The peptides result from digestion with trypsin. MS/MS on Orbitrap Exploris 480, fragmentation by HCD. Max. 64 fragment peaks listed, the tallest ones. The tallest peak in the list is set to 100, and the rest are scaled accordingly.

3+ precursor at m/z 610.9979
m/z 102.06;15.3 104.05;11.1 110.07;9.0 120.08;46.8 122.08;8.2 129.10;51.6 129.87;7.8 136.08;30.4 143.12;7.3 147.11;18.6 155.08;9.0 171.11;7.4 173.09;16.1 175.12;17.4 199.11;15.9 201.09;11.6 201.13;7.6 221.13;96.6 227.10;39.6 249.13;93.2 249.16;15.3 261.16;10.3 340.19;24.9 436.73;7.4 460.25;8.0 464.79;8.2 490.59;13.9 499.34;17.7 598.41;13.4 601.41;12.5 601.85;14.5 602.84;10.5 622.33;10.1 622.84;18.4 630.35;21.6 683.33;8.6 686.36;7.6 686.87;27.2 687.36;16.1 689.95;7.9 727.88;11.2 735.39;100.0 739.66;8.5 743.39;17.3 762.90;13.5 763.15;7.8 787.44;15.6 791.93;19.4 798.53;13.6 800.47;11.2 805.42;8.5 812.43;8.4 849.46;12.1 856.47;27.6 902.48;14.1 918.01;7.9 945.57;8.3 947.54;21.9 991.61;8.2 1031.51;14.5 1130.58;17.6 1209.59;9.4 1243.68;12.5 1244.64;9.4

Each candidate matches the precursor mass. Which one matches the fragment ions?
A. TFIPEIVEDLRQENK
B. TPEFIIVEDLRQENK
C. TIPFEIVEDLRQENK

TFIPEIVEDLRQENK, choice A. Ion types: b and y; matched: 12 for A, 10 for B and 9 for C.

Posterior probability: 99%
Explained peaks: 102.06: immonium E, 120.08: immonium F, 129.10: y1-H2O, 147.11: y1, 199.11: internal-PE-CO, 221.13: a2, 227.10: internal-PE, 249.13: b2, 261.16: y2, 340.19: internal-IPE, 490.59: y12+++, 622.33: y10++, 683.33: internal-PEIVED, 686.87: y11++, 735.39: y12++, 787.44: y6, 791.93: y13++, 800.47: b7, 856.47: y14-H2O++, 902.48: y7, 1031.51: y8, 1130.58: y9, 1243.68: y10